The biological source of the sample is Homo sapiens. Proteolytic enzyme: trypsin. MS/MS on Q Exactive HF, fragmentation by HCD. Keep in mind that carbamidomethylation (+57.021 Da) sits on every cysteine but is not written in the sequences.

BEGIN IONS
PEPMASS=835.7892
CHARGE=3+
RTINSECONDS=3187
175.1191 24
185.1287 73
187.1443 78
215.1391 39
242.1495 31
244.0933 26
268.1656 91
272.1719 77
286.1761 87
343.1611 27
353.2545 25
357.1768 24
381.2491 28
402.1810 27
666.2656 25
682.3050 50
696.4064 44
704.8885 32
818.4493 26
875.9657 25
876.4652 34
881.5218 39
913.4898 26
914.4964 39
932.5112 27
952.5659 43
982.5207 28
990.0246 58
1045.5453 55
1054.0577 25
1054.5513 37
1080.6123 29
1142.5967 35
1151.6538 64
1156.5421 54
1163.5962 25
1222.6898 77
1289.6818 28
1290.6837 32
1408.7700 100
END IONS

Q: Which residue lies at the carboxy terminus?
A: Lysine (K)

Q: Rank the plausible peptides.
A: ALTLQDLDNIWAAQAGKHEAIVK
P(correct): 0.99

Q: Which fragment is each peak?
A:
* 1408.7700 = y13
* 268.1656 = b3-18
* 286.1761 = b3
* 187.1443 = int. LT-28
* 1222.6898 = y12
* 185.1287 = b2
* 1151.6538 = y11
* 990.0246 = y18^2
* 1045.5453 = y19-17^2
* 696.4064 = y6
* 952.5659 = y9
* 881.5218 = y8
* 215.1391 = int. LT
* 1054.5513 = y19^2 M+1
* 876.4652 = y16^2 M+1
* 704.8885 = y13^2
* 242.1495 = int. LQ
* 1080.6123 = y10
* 381.2491 = b4-18
* 932.5112 = y17^2
* 343.1611 = int. LDN
* 818.4493 = y15^2
* 244.0933 = int. QD
* 1054.0577 = y19^2
* 875.9657 = y16^2
* 357.1768 = int. LQD